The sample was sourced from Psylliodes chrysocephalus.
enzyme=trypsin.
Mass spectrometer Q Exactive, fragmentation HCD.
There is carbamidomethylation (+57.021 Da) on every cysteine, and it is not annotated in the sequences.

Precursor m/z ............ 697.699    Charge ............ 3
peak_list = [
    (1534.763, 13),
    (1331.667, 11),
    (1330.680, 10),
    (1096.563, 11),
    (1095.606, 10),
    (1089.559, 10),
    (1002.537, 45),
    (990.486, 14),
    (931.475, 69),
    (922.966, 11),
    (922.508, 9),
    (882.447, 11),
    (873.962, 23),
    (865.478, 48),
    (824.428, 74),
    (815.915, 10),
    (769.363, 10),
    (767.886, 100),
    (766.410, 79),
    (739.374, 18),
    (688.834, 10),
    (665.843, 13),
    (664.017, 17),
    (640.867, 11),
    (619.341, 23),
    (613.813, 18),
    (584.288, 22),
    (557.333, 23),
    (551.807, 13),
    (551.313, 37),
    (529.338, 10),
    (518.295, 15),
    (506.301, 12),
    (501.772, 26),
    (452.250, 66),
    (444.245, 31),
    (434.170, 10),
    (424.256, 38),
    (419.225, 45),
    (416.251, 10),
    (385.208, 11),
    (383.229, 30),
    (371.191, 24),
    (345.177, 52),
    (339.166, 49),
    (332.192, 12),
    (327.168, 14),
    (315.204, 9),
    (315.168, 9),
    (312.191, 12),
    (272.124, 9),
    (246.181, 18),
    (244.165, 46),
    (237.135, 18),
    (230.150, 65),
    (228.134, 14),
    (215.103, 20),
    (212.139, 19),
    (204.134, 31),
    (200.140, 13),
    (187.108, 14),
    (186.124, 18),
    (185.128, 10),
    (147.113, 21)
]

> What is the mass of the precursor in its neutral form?
Taking the proton mass 1.00728 off the m/z and then multiplying by 3 gives 2090.075 Da.

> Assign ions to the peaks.
y1+ +K	147.113
y2+ +G	204.134
y3+ +Q	332.192
y4+ +S	419.225
y5+ +V	518.295
y6+ +T	619.341
y7+ +F	766.410
y8+ +V	865.478
y9+ +H	1002.537
y9++	501.772
y12+ +NDV	1330.680
y12++	665.843
y13++ +F	739.374
y14+ +G	1534.763
y14++	767.886
y15++ +I	824.428
y16++ +V	873.962
y17++ +D	931.475
y18+++ +K	664.017
b2+ +TK	230.150
b3+ +D	345.177
b4+ +V	444.245
b5+ +I	557.333
b9+	990.486
b10+ +V	1089.559
b11++ +H	613.813
y2-H2O+	186.124
y2-NH3+	187.108
y3-NH3+	315.168
y15-NH3++	815.915
y17-NH3++	922.966
b2-H2O+	212.139
b3-H2O+	327.168
a4+	416.251
a5+	529.338
int DV	215.103
int VH	237.135
int DVIG	385.208
int GFND	434.170

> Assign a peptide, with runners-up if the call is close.
* TKDVIGFNDVHVFTVSQGK (prob. 0.99)